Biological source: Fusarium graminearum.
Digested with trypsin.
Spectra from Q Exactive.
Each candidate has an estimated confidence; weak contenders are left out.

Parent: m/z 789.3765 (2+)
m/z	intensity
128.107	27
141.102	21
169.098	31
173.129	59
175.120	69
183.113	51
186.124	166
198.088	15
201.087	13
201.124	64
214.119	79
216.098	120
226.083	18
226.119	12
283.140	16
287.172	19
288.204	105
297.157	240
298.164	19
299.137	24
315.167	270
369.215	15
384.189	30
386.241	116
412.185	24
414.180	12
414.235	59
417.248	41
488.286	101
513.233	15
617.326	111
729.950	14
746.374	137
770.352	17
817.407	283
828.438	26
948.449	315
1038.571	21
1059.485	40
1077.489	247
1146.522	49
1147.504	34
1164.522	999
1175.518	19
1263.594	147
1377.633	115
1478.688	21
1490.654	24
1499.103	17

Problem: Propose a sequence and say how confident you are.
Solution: VTNVSEMAEEAELR
Estimated confidence: 99%
Close rivals: none

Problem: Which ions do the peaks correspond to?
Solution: 175.120 -> y1; 288.204 -> y2; 417.248 -> y3; 488.286 -> y4; 617.326 -> y5; 746.374 -> y6; 817.407 -> y7; 948.449 -> y8; 1077.489 -> y9; 1164.522 -> y10; 1263.594 -> y11; 1377.633 -> y12; 1478.688 -> y13; 201.124 -> b2; 315.167 -> b3; 414.235 -> b4; 1059.485 -> y9-H2O; 1146.522 -> y10-H2O; 1147.504 -> y10-NH3; 183.113 -> b2-H2O; 297.157 -> b3-H2O; 173.129 -> a2; 287.172 -> a3; 386.241 -> a4; 186.124 -> int NV-CO; 198.088 -> int TN-H2O; 201.087 -> int AE; 214.119 -> int NV; 216.098 -> int TN

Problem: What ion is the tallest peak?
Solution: The annotation at m/z 1164.522 is y10, which stands for the last 10 residues (SEMAEEAELR), charge 1+.